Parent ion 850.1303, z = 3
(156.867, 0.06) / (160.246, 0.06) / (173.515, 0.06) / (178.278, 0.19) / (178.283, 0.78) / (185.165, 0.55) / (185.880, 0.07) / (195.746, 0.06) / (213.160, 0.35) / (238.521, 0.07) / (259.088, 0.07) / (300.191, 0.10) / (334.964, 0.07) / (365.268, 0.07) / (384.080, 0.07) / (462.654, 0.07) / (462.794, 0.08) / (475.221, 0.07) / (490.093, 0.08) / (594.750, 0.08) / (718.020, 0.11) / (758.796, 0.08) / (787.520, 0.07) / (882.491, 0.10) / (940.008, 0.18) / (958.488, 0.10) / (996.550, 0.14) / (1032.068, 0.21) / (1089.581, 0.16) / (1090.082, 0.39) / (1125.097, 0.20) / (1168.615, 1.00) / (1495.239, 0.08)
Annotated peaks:
882.491 → y14(2+)
940.008 → y15(2+)
996.550 → y16(2+)
1032.068 → y17(2+)
1089.581 → y18(2+)
1125.097 → y19(2+)
1168.615 → y20(2+)
213.160 → b2
300.191 → b3
185.165 → a2
1090.082 → y18(2+) isotope
Rank 1: LVSADAIDYVLVEQAIQEFIRR
Assignment confidence: 0.90
Modified residues: none
Intensity explained: 58%
Backbone bonds with an ion: 7 of 21
Protein: Surfactin synthase subunit 1 (srfAA, P27206)
Residues the ladder does not order: L1-V2, Y9-R22

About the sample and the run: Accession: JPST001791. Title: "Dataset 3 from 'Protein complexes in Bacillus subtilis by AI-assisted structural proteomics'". Sample species: Bacillus subtilis subsp. subtilis str. 168. The protease used was trypsin. Measured on Orbitrap Fusion Lumos.